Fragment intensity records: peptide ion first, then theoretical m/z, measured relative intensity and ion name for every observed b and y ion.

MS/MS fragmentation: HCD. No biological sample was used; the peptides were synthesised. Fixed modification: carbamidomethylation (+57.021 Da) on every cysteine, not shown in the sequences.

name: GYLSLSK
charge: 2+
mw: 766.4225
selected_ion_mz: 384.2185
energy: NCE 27
Mz: [147.1128, 221.0921, 234.1448, 274.1761, 334.1761, 347.2289, 355.7078, 421.2082, 434.2609, 547.3450, 710.4083]
rel_int: [70, 239, 343, 23, 20, 131, 18, 3, 552, 999, 6]
ion: ["y1", "b2", "y2", "y5++", "b3", "y3", "y6++", "b4", "y4", "y5", "y6"]

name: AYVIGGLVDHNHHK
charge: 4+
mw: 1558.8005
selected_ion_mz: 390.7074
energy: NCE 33
Mz: [147.1128, 235.1077, 284.1717, 334.1761, 336.6699, 394.1833, 421.2306, 443.7176, 447.2602, 500.2596, 528.7703, 535.2736, 557.2811, 613.8231, 672.3325, 787.3594, 886.4278]
rel_int: [907, 999, 500, 356, 391, 368, 188, 410, 47, 168, 99, 172, 511, 73, 292, 343, 139]
ion: ["y1", "b2", "y2", "b3", "y5++", "y6++", "y3", "y7++", "b4", "y8++", "y9++", "y4", "y10++", "y11++", "y5", "y6", "y7"]

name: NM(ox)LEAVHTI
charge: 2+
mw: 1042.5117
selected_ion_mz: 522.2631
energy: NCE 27
Mz: [132.1019, 262.0856, 370.2085, 375.1697, 465.2417, 469.2769, 540.3140, 669.3566, 782.4407]
rel_int: [648, 999, 274, 225, 214, 228, 320, 945, 946]
ion: ["y1", "b2", "y3", "b3", "y8++", "y4", "y5", "y6", "y7"]

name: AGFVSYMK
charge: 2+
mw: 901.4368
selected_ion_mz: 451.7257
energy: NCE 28
Mz: [129.0659, 147.1128, 276.1343, 278.1533, 387.6964, 441.2166, 528.2487, 627.3171, 774.3855, 831.4069]
rel_int: [138, 211, 247, 225, 89, 129, 999, 813, 370, 541]
ion: ["b2", "y1", "b3", "y2", "y6++", "y3", "y4", "y5", "y6", "y7"]

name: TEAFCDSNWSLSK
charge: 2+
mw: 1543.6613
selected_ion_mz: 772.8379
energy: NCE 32
Mz: [147.1128, 231.0975, 234.1448, 302.1347, 347.2289, 434.2609, 449.2031, 548.7401, 620.3402, 622.2742, 734.3832, 811.2927, 821.4152, 936.4421, 1096.4728, 1111.4149, 1243.5413, 1314.5784]
rel_int: [176, 999, 238, 609, 102, 261, 23, 84, 129, 39, 79, 6, 218, 305, 489, 7, 265, 256]
ion: ["y1", "b2", "y2", "b3", "y3", "y4", "b4", "y9++", "y5", "y10++", "y6", "b7", "y7", "y8", "y9", "b9", "y10", "y11"]

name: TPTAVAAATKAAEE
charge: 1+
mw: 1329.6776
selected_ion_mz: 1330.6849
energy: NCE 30
Mz: [371.1925, 470.2609, 541.2980, 547.2722, 612.3351, 648.3199, 683.3723, 719.3570, 784.4199, 790.3941, 861.4312, 912.5149, 960.4996, 983.5520, 1031.5367, 1054.5891, 1183.6317]
rel_int: [410, 411, 364, 204, 699, 272, 538, 322, 266, 220, 289, 192, 140, 999, 186, 835, 606]
ion: ["b4", "b5", "b6", "y5", "b7", "y6", "b8", "y7", "b9", "y8", "y9", "b10", "y10", "b11", "y11", "b12", "b13"]

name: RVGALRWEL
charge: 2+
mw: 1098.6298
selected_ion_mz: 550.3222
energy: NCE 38
Mz: [132.1019, 256.1768, 261.1445, 327.2139, 384.2354, 420.2536, 447.2238, 484.7749, 497.3195, 603.3250, 653.4205, 716.4090, 787.4461, 844.4676, 943.5359]
rel_int: [251, 65, 53, 816, 373, 113, 54, 557, 536, 90, 58, 85, 99, 999, 741]
ion: ["y1", "b2", "y2", "b6++", "b4", "b7++", "y3", "b8++", "b5", "y4", "b6", "y5", "y6", "y7", "y8"]

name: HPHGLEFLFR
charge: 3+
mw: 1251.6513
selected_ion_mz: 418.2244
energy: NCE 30
Mz: [175.1190, 186.5926, 215.1033, 218.1394, 235.1190, 271.6453, 291.6736, 322.1874, 336.1666, 372.1779, 429.1993, 435.2714, 509.7771, 542.2834, 582.3398, 671.3260, 711.3824, 818.3944, 824.4665, 881.4880]
rel_int: [397, 266, 337, 33, 567, 160, 46, 798, 418, 69, 628, 905, 185, 142, 999, 148, 781, 107, 61, 213]
ion: ["y1", "b3++", "b4++", "y3++", "b2", "b5++", "y4++", "y2", "b6++", "b3", "b4", "y3", "y8++", "b5", "y4", "b6", "y5", "b7", "y6", "y7"]

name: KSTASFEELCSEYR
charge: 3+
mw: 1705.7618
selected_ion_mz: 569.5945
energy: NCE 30
Mz: [175.1190, 216.1343, 277.6321, 317.1819, 338.1823, 357.6474, 376.1847, 388.2191, 414.1895, 440.7060, 467.2249, 475.2511, 497.2480, 554.2569, 622.3195, 714.2875, 751.3621, 827.3716, 880.4047, 956.4142, 993.4888, 1085.4568]
rel_int: [91, 14, 18, 12, 251, 179, 29, 42, 75, 43, 128, 105, 15, 691, 199, 999, 239, 236, 563, 102, 119, 20]
ion: ["y1", "b2", "y4++", "b3", "y2", "y5++", "b7++", "b4", "y6++", "b8++", "y3", "b5", "b9++", "y4", "b6", "y5", "b7", "y6", "b8", "y7", "b9", "y8"]

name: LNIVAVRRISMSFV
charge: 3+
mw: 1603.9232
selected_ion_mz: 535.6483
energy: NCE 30
Mz: [118.0863, 228.1343, 341.2183, 583.3292, 632.8633, 670.8952, 689.4054, 744.4294, 746.4269]
rel_int: [292, 280, 65, 149, 517, 370, 690, 374, 999]
ion: ["y1", "b2", "b3", "y10++", "y11++", "b12++", "y12++", "b13++", "y13++"]

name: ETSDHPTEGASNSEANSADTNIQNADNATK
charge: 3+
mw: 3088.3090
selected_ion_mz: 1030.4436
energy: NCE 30
Mz: [147.1128, 248.1605, 319.1976, 433.2405, 449.1829, 477.6936, 513.2122, 548.2675, 556.7281, 570.2155, 619.3046, 657.2656, 667.2682, 733.3475, 768.3159, 857.8430, 861.4061, 897.3585, 974.4902, 1025.4170, 1058.4203, 1088.5331, 1112.4491, 1189.5808, 1226.4919, 1304.6077, 1313.5240, 1375.6448, 1442.5667, 1462.6769, 1513.6038, 1576.7197, 1627.6466, 1647.7568]
rel_int: [129, 239, 137, 360, 42, 183, 100, 354, 60, 999, 379, 269, 41, 617, 233, 141, 775, 511, 295, 605, 44, 295, 199, 234, 153, 448, 121, 216, 189, 160, 176, 111, 62, 72]
ion: ["y1", "y2", "y3", "y4", "b8++", "b9++", "b10++", "y5", "b11++", "b5", "y6", "b13++", "b6", "y7", "b7", "b17++", "y8", "b8", "y9", "b10", "b21++", "y10", "b11", "y11", "b12", "y12", "b13", "y13", "b14", "y14", "b15", "y15", "b16", "y16"]

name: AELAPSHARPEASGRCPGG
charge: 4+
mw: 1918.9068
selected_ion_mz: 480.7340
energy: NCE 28
Mz: [201.0870, 230.1135, 314.1711, 387.2000, 451.2143, 512.5759, 536.2549, 564.2741, 572.2698, 573.9496, 607.7884, 616.9638, 676.3178, 690.2988, 719.8339, 761.3359, 768.3602, 803.8788, 987.4313]
rel_int: [206, 24, 24, 11, 154, 999, 347, 10, 39, 151, 154, 45, 139, 11, 177, 15, 557, 74, 10]
ion: ["b2", "y3", "b3", "b11+++", "y13+++", "y15+++", "y16+++", "b16+++", "y11++", "y17+++", "y12++", "y18+++", "y13++", "y7", "y14++", "y8", "y15++", "y16++", "y10"]

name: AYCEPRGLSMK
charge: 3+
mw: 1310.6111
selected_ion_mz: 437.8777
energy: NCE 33
Mz: [147.1128, 235.1077, 278.1533, 346.1996, 365.1853, 394.7260, 395.1384, 459.2473, 478.2694, 535.2908, 539.2626, 620.7943, 691.3920, 788.4447, 917.4873, 1034.4724, 1077.5179]
rel_int: [392, 90, 115, 5, 70, 406, 19, 84, 8, 44, 999, 246, 16, 320, 55, 6, 28]
ion: ["y1", "b2", "y2", "y6++", "y3", "y7++", "b3", "y8++", "y4", "y5", "y9++", "y10++", "y6", "y7", "y8", "b9", "y9"]